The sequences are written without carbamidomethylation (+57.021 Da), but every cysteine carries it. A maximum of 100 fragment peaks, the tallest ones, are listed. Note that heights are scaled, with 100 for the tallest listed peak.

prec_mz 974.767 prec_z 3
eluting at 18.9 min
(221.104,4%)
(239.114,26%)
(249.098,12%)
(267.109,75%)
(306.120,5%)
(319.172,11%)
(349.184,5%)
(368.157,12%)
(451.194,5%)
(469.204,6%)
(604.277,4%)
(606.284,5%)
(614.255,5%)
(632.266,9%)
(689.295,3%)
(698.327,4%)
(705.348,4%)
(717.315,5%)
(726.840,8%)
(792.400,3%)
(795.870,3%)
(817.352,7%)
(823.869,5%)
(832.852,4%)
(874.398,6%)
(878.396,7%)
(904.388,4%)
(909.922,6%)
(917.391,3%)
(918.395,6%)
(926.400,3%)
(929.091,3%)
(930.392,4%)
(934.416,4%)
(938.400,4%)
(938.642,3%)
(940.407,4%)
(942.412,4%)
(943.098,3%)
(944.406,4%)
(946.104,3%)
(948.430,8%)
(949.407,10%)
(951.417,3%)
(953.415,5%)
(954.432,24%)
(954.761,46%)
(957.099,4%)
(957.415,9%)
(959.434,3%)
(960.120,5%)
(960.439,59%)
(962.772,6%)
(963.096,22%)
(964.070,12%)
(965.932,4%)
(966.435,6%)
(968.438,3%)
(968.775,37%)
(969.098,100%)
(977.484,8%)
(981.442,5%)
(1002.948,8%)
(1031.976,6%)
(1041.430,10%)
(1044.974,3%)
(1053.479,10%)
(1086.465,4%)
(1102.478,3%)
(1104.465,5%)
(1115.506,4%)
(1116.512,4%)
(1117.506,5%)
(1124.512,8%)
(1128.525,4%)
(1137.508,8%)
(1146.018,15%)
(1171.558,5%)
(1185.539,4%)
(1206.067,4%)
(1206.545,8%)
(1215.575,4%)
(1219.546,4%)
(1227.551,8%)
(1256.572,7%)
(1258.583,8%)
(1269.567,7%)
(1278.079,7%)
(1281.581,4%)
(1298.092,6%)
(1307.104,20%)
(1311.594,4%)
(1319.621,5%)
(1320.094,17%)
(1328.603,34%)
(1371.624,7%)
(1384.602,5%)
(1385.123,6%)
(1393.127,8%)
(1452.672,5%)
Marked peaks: [(319.17, "y3 +GSR"), (792.40, "y7"), (977.48, "y9 +GQ"), (1171.56, "y11 +GH"), (1258.58, "y12 +S"), (698.33, "y13++ +H"), (1452.67, "y14 +G"), (726.84, "y14++"), (823.87, "y16++ +GH"), (874.40, "y17++ +T"), (909.92, "y18++ +A"), (1002.95, "y20++ +GE"), (1053.48, "y21++ +T"), (1117.51, "y22++ +Q"), (1146.02, "y23++ +G"), (1227.55, "y24++ +Y"), (1278.08, "y25++ +T"), (1328.60, "y26++ +T"), (1393.13, "y27++ +E"), (267.11, "b2 +HE"), (368.16, "b3 +T"), (469.20, "b4 +T"), (632.27, "b5 +Y"), (689.30, "b6 +G"), (817.35, "b7 +Q"), (918.40, "b8 +T"), (1104.47, "b10 +GE"), (832.85, "b16++"), (960.44, "y9-NH3"), (965.93, "y19-NH3++"), (1044.97, "y21-NH3++"), (1137.51, "y23-NH3++"), (1269.57, "y25-NH3++"), (1320.09, "y26-NH3++"), (1384.60, "y27-NH3++"), (249.10, "b2-H2O"), (451.19, "b4-H2O"), (614.26, "b5-H2O"), (957.42, "b9-H2O"), (1086.47, "b10-H2O"), (239.11, "a2"), (604.28, "a5"), (968.78, "p-H2O+++"), (969.10, "p-NH3+++"), (966.44, "y19-NH3++ iso1")]
Top hit: HETTYGQTGEATGHGHSGHGQSTQR(+0.98)GSR
Assignment confidence: low, 55%
Next best: HETTYGQTGEATGHGHSGHGQSTQ(+0.98)RGSR (very low, 35%); HETTYGQTGEATGHGHSGHGQ(+0.98)STQRGSR (very low, 5%)
Source protein: Filaggrin-2 (FLG2, Q5D862); Organism: Homo sapiens; Neutral mass: 2921.279 Da

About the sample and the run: The analysed material came from Homo sapiens. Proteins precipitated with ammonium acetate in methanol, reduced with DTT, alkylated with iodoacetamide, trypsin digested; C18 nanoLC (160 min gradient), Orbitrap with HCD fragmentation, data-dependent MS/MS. The protease used was trypsin. The instrument used was Q Exactive HF.